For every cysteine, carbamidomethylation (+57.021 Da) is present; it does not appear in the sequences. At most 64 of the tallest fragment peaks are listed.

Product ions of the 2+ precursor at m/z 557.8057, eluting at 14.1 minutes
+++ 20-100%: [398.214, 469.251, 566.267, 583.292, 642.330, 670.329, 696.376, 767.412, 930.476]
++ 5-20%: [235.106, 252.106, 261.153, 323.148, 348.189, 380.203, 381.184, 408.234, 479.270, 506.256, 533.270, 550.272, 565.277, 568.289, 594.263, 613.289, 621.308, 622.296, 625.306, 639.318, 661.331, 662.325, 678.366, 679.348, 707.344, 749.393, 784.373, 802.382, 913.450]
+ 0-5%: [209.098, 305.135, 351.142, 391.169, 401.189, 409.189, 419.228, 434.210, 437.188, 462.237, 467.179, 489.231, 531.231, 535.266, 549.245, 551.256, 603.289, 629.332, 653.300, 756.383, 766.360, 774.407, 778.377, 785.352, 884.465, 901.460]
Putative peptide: AIYALNAHNK (99%)
Modifications: none
Theoretical neutral mass: 1113.5931 Da
Precursor error: +3.4 ppm
Share of listed intensity explained: 60%
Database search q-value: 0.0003
Order taken from the database: A1-I2, N9-K10
What each peak is:
261.153,y(2)
398.214,y(3)
469.251,y(4)
583.292,y(5)
696.376,y(6)
767.412,y(7)
930.476,y(8)
348.189,b(3)
419.228,b(4)
380.203,y(3)-H2O
381.184,y(3)-NH3
566.267,y(5)-NH3
679.348,y(6)-NH3
913.450,y(8)-NH3
629.332,b(6)-NH3
235.106,int(YA)
252.106,int(HN)
323.148,int(NAH)
437.188,int(NAHN)

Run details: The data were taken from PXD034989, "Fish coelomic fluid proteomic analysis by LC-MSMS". Protein digestion was performed with trypsin. Spectra from timsTOF Pro.